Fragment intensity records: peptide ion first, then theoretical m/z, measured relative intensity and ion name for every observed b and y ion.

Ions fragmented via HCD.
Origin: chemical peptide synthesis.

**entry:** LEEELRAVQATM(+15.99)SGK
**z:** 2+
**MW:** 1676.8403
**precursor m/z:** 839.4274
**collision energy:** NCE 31
(147.1128,31) (y(1))
(204.1343,79) (y(2))
(243.1339,31) (b(2))
(291.1663,100) (y(3))
(534.7878,28) (b(9) 2+)
(718.3641,79) (y(13) 2+)
(738.3451,45) (y(7))
(940.5098,82) (b(8))
(1068.5684,77) (b(9))
(1139.6055,94) (b(10))
(1240.6532,46) (b(11))

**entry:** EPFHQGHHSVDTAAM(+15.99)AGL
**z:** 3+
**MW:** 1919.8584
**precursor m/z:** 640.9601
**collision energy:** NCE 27
(132.1019,29) (y(1))
(189.1234,40) (y(2))
(227.1026,1) (b(2))
(260.1605,19) (y(3))
(407.1959,4) (y(4))
(511.2299,2) (b(4))
(529.2336,1) (b(9) 2+)
(578.7678,3) (b(10) 2+)
(636.2812,4) (b(11) 2+)
(639.2885,1) (b(5))
(686.8051,9) (b(12) 2+)
(696.3100,1) (b(6))
(722.3237,41) (b(13) 2+)
(757.8422,100) (b(14) 2+)
(831.3599,39) (b(15) 2+)
(833.3689,3) (b(7))
(866.8785,9) (b(16) 2+)
(895.3892,9) (b(17) 2+)
(970.4278,2) (b(8))
(1156.5283,1) (b(10))

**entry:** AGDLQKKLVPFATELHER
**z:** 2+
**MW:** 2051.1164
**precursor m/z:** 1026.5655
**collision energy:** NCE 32
(175.1190,5) (y(1))
(244.0928,19) (b(3))
(357.1768,13) (b(4))
(441.2205,3) (y(3))
(485.2354,13) (b(5))
(554.3045,6) (y(4))
(613.3304,4) (b(6))
(683.3471,2) (y(5))
(741.4254,14) (b(7))
(784.4514,6) (y(13) 2+)
(854.5094,22) (b(8))
(905.0227,9) (y(15) 2+)
(953.5778,31) (b(9))
(1002.5003,2) (y(8))
(1099.5531,100) (y(9))
(1198.6215,36) (y(10))
(1311.7056,36) (y(11))
(1439.8005,25) (y(12))
(1567.8955,8) (y(13))

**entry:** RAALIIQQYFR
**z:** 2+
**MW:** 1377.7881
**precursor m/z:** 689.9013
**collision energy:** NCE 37
(175.1190,100) (y(1))
(319.7210,9) (b(6) 2+)
(322.1874,16) (y(2))
(412.2667,17) (b(4))
(485.2507,8) (y(3))
(525.3508,62) (b(5))
(613.3093,6) (y(4))
(638.4348,47) (b(6))
(741.3679,24) (y(5))
(766.4934,48) (b(7))
(854.4519,39) (y(6))
(894.5519,38) (b(8))
(967.5359,43) (y(7))
(1057.6152,24) (b(9))
(1080.6200,23) (y(8))
(1151.6571,43) (y(9))
(1204.6837,8) (b(10))
(1222.6942,52) (y(10))

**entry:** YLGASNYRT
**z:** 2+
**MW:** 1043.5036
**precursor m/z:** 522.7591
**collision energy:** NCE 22
(120.0655,2) (y(1))
(276.1666,1) (y(2))
(277.1547,30) (b(2))
(320.6561,1) (y(5) 2+)
(334.1761,6) (b(3))
(384.6854,1) (y(7) 2+)
(405.2133,4) (b(4))
(439.2299,1) (y(3))
(441.2274,6) (y(8) 2+)
(463.2299,2) (b(8) 2+)
(492.2453,1) (b(5))
(553.2729,3) (y(4))
(606.2882,1) (b(6))
(640.3049,15) (y(5))
(711.3420,5) (y(6))
(768.3635,100) (y(7))
(769.3515,21) (b(7))
(881.4476,6) (y(8))

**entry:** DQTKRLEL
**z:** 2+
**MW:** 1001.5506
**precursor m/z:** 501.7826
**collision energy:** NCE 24
(132.1019,6) (y(1))
(244.0928,49) (b(2))
(261.1445,5) (y(2))
(315.1719,2) (b(5) 2+)
(345.1405,10) (b(3))
(371.7140,5) (b(6) 2+)
(374.2286,4) (y(3))
(380.2398,16) (y(6) 2+)
(436.2352,100) (b(7) 2+)
(444.2691,94) (y(7) 2+)
(530.3297,17) (y(4))
(629.3365,6) (b(5))
(658.4246,23) (y(5))
(742.4206,10) (b(6))
(759.4723,59) (y(6))
(871.4632,4) (b(7))